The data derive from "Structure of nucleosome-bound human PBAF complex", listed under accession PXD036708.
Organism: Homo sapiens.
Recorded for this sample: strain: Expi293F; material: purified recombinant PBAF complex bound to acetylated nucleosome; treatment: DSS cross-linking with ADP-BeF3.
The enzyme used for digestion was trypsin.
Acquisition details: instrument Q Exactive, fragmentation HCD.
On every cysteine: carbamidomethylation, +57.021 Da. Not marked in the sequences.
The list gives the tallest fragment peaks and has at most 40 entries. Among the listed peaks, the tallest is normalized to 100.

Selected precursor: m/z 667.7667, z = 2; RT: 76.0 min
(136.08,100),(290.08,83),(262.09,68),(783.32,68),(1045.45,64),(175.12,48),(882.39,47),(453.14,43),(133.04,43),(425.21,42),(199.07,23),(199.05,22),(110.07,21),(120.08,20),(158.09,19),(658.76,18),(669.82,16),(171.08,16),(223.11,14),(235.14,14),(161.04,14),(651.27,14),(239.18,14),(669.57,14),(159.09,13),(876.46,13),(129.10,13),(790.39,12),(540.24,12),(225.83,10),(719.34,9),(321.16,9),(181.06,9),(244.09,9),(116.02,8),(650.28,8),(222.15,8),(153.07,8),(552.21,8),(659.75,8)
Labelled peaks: 133.04 = a1+ | 136.08 = imm(Y) | 158.09 = y1-NH3+ | 175.12 = y1+ | 244.09 = int. DQ | 262.09 = a2+ | 290.08 = b2+ | 321.16 = y2-NH3+ | 425.21 = y3+ | 453.14 = b3+ | 540.24 = y4+ | 552.21 = b4+ | 650.28 = y5-H2O+ | 651.27 = y5-NH3+ | 658.76 = p-H2O++ | 783.32 = y6+ | 882.39 = y7+ | 1045.45 = y8+
Proposed peptide: CEYVDQDSYR (prob. 99%)
Molecular formula: C55H79N15O22S
Cleavages seen: 6 of 9
Observed mass: 1333.519 Da
Termini: one end was not made by the enzyme
Order not fixed by the main ion series: C1-E2, D5-Q6, S8-Y9